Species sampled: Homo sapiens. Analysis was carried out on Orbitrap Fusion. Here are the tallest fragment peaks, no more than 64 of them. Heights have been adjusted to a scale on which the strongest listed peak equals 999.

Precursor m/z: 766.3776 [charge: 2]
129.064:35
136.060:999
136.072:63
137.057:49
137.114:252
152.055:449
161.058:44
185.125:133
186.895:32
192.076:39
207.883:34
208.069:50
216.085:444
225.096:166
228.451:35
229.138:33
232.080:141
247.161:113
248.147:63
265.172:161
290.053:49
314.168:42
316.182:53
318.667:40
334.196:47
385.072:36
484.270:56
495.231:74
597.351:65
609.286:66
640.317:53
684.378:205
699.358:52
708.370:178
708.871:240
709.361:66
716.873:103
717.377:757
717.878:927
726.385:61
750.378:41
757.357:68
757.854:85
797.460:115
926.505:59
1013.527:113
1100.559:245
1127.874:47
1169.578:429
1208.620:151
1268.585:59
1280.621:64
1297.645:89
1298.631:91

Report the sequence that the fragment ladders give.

The uncharged mass of the precursor at m/z 766.3776 (2+) is 1530.741 Da.

y series from the C-terminal end, starting value H2O + H+ (19.018):
y1 185.125: +166.107 = R(+10.01)
y2 314.168: +129.043 = E
y4 484.270: +170.102 = possibly A + V, or G + L/I
y5 597.351: +113.081 = L/I
y6 684.378: +87.027 = S
y7 797.460: +113.082 = L/I
y8 926.505: +129.045 = E
y9 1013.527: +87.022 = S
y10 1100.559: +87.032 = S
From the final y ion to the full peptide (MH+): 431.19 = a gap, left open

These steps get as far as {431.19}SSELSL{170.102}ER[Label:13C(6)15N(4)], leaving the gaps open. Read L as L or I.

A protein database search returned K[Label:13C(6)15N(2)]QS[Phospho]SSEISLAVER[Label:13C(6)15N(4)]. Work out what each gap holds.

Gap 431.19 -> K[Label:13C(6)15N(2)]QS[Phospho] (431.166)
Gap 170.102 -> AV (170.106)
The whole peptide comes to 1530.741 Da, against 1530.741 measured.

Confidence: 95%
Explained peaks: 185.13 = y1, 247.16 = b2-H2O, 248.15 = b2-NH3, 265.17 = b2, 314.17 = y2, 334.20 = b3-H3PO4, 484.27 = y4, 597.35 = y5, 684.38 = y6, 717.38 = p-H3PO4++, 717.88 = p-H3PO4++ isotope, 750.38 = b7-H3PO4, 757.36 = p-H2O++, 757.85 = p-NH3++, 797.46 = y7, 926.51 = y8, 1013.53 = y9, 1100.56 = y10, 1169.58 = y11-H3PO4, 1297.65 = y12-H3PO4, 1298.63 = y12-H3PO4 isotope